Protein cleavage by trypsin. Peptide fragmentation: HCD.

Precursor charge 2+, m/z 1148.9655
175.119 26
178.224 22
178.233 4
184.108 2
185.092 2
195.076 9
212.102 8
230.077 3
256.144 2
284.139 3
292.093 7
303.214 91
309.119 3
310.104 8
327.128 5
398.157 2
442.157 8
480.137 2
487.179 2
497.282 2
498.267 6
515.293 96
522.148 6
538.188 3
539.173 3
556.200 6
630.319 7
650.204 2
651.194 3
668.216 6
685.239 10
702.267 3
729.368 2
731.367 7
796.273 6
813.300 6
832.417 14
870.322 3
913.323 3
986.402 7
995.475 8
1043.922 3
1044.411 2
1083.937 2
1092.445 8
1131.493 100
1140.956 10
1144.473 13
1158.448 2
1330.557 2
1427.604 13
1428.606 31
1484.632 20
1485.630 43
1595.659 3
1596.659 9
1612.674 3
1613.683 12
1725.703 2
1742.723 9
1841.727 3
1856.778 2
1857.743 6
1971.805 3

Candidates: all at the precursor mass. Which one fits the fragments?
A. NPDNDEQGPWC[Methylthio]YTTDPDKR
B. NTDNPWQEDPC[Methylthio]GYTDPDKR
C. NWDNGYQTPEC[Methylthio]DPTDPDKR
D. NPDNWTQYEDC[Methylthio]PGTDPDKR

A; NPDNDEQGPWC[Methylthio]YTTDPDKR.

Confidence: 99%
Ion assignments:
175.119: y1+
184.108: a2+
195.076: b2-NH3+
212.102: b2+
230.077: internal-DN
256.144: internal-PW-CO
284.139: internal-PW
303.214: y2+
309.119: b3-H2O+
310.104: b3-NH3+
327.128: b3+
442.157: internal-PDND
487.179: internal-NDEQ
497.282: y4-H2O+
498.267: y4-NH3+
515.293: y4+
538.188: b5-H2O+
539.173: b5-NH3+
556.200: b5+
630.319: y5+
668.216: b6-NH3+
685.239: b6+
731.367: y6+
796.273: b7-NH3+
813.300: b7+
832.417: y7+
870.322: b8+
995.475: y8+
1144.473: y9+
1330.557: y10+
1427.604: y11+
1484.632: y12+
1595.659: y13-NH3+
1612.674: y13+